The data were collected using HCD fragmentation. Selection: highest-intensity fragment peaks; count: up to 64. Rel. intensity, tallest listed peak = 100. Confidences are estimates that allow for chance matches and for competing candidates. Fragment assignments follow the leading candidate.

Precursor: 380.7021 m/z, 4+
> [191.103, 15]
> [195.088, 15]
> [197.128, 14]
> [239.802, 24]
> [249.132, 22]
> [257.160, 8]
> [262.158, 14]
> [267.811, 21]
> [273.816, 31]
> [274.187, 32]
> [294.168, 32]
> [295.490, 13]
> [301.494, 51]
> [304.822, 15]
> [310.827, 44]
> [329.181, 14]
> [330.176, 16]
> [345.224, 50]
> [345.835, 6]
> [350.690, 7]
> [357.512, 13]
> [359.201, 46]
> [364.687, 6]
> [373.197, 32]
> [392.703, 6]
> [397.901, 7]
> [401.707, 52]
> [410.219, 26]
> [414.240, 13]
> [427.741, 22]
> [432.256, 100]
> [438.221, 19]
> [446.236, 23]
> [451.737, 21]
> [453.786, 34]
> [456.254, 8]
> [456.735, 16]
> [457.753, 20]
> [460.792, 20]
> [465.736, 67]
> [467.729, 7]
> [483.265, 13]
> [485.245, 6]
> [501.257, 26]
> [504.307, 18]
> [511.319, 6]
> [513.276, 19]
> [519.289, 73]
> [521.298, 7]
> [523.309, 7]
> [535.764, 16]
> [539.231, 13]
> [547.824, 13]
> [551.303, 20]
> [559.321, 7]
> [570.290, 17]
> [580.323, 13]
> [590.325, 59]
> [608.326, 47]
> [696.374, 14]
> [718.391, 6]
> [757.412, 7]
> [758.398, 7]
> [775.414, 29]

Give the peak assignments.
274.187 (y2); 345.224 (y3); 432.256 (y4); 519.289 (y5); 590.325 (y6); 718.391 (y7); 456.735 (y9++); 304.822 (y9+++); 485.245 (y10++); 294.168 (b2); 191.103 (b3++); 438.221 (b4); 551.303 (b5); 608.326 (b6); 373.197 (b7++); 249.132 (b7+++); 401.707 (b8++); 465.736 (b9++); 310.827 (b9+++); 501.257 (b10++); 257.160 (y2-NH3); 350.690 (y7-H2O++); 364.687 (b7-NH3++); 392.703 (b8-H2O++); 535.764 (b11-H2O++); 523.309 (a5); 195.088 (int. GH)

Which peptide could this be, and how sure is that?
RHSGIGHGQASSAVR, confident

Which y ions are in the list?
y2, y3, y4, y5, y6, y7, y9 and y10.